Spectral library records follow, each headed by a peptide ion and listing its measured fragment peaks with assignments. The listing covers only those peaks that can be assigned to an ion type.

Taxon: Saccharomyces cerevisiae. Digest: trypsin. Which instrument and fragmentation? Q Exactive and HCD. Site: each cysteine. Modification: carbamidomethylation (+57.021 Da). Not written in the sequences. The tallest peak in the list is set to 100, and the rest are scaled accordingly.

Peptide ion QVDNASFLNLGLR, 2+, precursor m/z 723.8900
101.0712 9 a1
120.0805 58 Imm-F
175.1176 27 y1
200.1390 88 a2
207.1108 9 int SF-CO
210.1232 15 b2-H2O
211.1061 15 b2-NH3
228.1351 37 b2
230.0758 27 int DN
235.1058 9 int SF
345.2256 36 y3
440.1701 9 b4-NH3
458.3109 8 y4
511.2125 47 b5-NH3
572.3477 49 y5
685.4219 44 y6
714.8844 48 precursor-H2O^2
715.3741 45 precursor-NH3^2
832.4879 46 y7
919.5457 100 y8
990.5623 14 y9
1104.5909 13 y10
1219.6334 55 y11
Probability: 99%

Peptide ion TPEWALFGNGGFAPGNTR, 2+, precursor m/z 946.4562
328.1486 22 b3
527.2592 10 y5-NH3
544.2822 67 y5
585.2642 13 b5
598.3037 12 y6-NH3
615.3151 10 y6
698.3546 12 b6
819.4136 22 y8
990.4726 14 y10
1047.4988 100 y11
1194.5720 71 y12
1307.6498 64 y13
1378.6873 33 y14
1564.7838 15 y15
Probability: 99%

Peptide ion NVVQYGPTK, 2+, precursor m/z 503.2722
70.0656 11 Imm-P
72.0812 72 Imm-V
74.0605 5 Imm-T
84.0446 7 Imm-Q-NH3
84.0811 20 Imm-K-NH3
87.0555 6 a1
101.0711 2 Imm-Q
129.1020 38 y1-H2O
130.0859 11 y1-NH3
136.0752 17 Imm-Y
147.1123 14 y1
171.1123 16 int PT-CO
186.1232 100 a2
199.1062 3 int PT
214.1180 25 b2
228.1342 6 int VQ
248.1601 2 y2
256.1277 2 int GPT
313.1871 3 b3
318.1429 1 int YGP
327.2029 1 y3-H2O
345.2105 9 y3
402.2330 14 y4
448.2179 5 int VQYG
565.2972 16 y5
675.3430 3 y6-H2O
676.3314 9 y6-NH3
693.3537 6 y6
792.4219 24 y7
Probability: 99%